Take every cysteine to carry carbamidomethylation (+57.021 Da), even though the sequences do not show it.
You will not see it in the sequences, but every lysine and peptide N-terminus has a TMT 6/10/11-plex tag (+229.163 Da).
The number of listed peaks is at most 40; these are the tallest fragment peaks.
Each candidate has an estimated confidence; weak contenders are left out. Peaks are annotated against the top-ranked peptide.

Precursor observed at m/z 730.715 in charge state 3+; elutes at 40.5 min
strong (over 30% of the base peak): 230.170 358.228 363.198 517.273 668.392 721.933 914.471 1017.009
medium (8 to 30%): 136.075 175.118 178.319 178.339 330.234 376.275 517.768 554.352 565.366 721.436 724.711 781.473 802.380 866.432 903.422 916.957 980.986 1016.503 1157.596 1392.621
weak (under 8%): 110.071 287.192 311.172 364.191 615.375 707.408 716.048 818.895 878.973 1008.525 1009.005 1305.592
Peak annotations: 175.118 = y1, 230.170 = cleaved tag, 287.192 = b1, 311.172 = internal-PVN, 330.234 = a2, 358.228 = b2, 363.198 = y3, 517.273 = y9++, 554.352 = b4, 668.392 = b5, 724.711 = parent-H2O+++, 781.473 = b6, 802.380 = y7-NH3, 818.895 = y15++, 903.422 = y8-NH3, 914.471 = b16++, 916.957 = y17++, 1016.503 = y9-NH3, 1157.596 = b10, 1305.592 = y12-NH3, 1392.621 = y13-NH3
Proposed peptide: GAPVNISSSDLTGRQDTSR
Posterior probability: 90%
Also possible: none
Modifications: only the fixed ones
Theoretical neutral mass: 2189.1239 Da
Backbone bonds with an ion: 8 of 18
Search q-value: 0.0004
Protein: Casein kinase I isoform delta (CSNK1D, P48730)
Protein positions: 376-394
Order taken from the database: P3-V4, S7-D10, L11-D16, T17-S18

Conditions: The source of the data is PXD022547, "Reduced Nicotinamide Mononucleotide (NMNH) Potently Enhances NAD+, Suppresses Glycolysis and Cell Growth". Organism of origin: Homo sapiens. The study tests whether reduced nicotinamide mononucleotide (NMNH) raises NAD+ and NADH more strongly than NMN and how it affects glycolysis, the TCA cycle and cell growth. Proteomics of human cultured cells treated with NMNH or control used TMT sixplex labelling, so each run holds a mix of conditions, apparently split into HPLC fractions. The protease here was trypsin. Acquired on Orbitrap Fusion Lumos with HCD.